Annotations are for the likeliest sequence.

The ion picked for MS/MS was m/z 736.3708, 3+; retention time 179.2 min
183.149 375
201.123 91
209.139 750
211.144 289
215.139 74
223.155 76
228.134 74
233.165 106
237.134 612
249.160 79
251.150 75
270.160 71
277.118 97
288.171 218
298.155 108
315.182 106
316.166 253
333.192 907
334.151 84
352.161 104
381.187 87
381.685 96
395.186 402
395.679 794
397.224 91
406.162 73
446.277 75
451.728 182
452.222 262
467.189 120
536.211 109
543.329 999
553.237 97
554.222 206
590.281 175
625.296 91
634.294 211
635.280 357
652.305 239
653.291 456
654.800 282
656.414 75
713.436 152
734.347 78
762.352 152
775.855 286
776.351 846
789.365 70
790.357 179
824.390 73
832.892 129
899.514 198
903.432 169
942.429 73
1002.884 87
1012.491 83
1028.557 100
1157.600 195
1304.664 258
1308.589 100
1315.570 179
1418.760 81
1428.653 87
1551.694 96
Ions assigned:
ion	m/z
y_2 +WK	333.19
y_3 +I	446.28
y_4 +P	543.33
y_5 +L	656.41
y_6 +G	713.44
y_7 +W	899.51
y_8 +E	1028.56
y_9 +E	1157.60
y_10 +F	1304.66
b_2 +HV	237.13
b_3 +D	352.16
b_4 +N[Deamidated]	467.19
b_5 +S	554.22
b_6 +V	653.29
b_7 +H	790.36
b_7 2+	395.68
b_8 +L	903.43
b_8 2+	452.22
b_10 2+ +FE	590.28
b_11 +E	1308.59
b_11 2+	654.80
b_13 +WG	1551.69
b_13 2+	776.35
b_14 2+ +L	832.89
y_2-H2O	315.18
y_2-NH3	316.17
b_3-H2O	334.15
b_5-H2O	536.21
b_6-H2O	635.28
a_2	209.14
a_6	625.30
a_7	762.35
internal LP-CO	183.15
internal LP	211.14
internal HL-CO	223.16
internal HL	251.15
internal FE	277.12
internal PIW	397.22
internal FEE	406.16
Shortlist:
1. HVDN[Deamidated]SVHLFEEWGLPIWK - high
Modified residues: deamidation on N4; Protein match: Adenylylsulfate reductase, alpha subunit (apsA, Q8KE27); Location: 106-123; Protein's organism: Chlorobaculum tepidum

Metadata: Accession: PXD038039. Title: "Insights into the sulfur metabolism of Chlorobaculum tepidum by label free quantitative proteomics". Sample organism: Chlorobaculum tepidum TLS. Experimental condition: material: whole cell lysate; time: 20 hours post incubation. For digestion, trypsin was used. Fragmentation was carried out by HCD.